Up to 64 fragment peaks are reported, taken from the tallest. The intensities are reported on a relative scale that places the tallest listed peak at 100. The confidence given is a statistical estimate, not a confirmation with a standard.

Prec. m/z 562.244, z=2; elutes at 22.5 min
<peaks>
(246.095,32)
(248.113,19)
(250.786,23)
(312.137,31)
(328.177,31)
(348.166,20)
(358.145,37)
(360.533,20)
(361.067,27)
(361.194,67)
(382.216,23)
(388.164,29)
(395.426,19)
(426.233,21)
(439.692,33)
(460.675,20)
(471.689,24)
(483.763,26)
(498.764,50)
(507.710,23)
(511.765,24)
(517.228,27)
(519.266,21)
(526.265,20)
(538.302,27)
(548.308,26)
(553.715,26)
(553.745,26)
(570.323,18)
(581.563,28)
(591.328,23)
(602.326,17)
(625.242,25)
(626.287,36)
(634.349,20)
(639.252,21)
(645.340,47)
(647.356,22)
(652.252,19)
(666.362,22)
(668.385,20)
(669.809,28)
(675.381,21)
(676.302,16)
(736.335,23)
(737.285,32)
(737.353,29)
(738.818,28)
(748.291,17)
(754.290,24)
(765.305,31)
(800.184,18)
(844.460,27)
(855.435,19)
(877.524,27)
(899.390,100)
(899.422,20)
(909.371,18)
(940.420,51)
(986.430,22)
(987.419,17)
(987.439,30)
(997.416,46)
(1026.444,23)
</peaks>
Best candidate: HSYPYDWR, fairly high
Modified residues: none | Elemental formula: C53H66N14O14 | Calculated monoisotopic mass: 1122.4883 Da | Explained intensity: 15% | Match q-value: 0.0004 | Residues whose order the peaks leave open: P4-D6, W7-R8
Peak assignments:
361.194 y2
388.164 b3
553.745 precursor-NH3^2
736.335 y5
899.390 y6
986.430 y7

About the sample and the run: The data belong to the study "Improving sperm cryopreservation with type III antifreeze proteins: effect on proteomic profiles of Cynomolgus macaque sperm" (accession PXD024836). Sample details: organism: Macaca fascicularis; material: sperm. Protease: trypsin. The mass spectrometer used for acquisition was timsTOF Pro.